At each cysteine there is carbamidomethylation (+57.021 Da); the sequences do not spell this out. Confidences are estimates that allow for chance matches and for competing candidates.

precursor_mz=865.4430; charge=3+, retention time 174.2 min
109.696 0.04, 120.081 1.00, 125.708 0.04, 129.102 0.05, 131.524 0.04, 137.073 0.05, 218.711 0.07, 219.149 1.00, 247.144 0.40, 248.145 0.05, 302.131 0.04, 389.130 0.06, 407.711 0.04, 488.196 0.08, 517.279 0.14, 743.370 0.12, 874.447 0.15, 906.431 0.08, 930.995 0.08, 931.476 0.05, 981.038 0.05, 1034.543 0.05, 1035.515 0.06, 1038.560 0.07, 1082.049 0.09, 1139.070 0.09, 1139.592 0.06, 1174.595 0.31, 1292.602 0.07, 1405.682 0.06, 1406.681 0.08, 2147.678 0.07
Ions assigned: {"517.28": "y4", "743.37": "y6", "906.43": "y7", "1034.54": "y8", "1292.60": "y10", "1405.68": "y11", "874.45": "y14 2+", "931.00": "y15 2+", "1139.07": "y19 2+", "1174.60": "y20 2+", "247.14": "b2", "129.10": "y1-H2O", "219.15": "a2", "302.13": "internal-SDV", "389.13": "internal-ADSD", "120.08": "immonium F", "1406.68": "y11 iso1"}
Putative IDs:
1. FVADSDVITQLLEEKYPEPCLK	90%
Modified residues: only the fixed ones
Theoretical neutral mass: 2593.2986 Da
Precursor mass error: +3.3 ppm
Intensity explained: 81%
Protein: DHAR class glutathione S-transferase (DHAR1, K9Y386)
Order taken from the database: F1-V2, D4-V7, T9-L11, P17-E18, P19-K22

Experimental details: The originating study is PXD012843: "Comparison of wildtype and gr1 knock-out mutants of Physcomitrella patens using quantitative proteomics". Sample species: Physcomitrium patens. Recorded for this sample: material: protonema; treatment: low light; mixed genotypes: wild type background (plastid roGFP2 sensor line) and gr1 knockout. The enzyme used for digestion was trypsin. Instrument used: Q Exactive. Fragmentation used: HCD.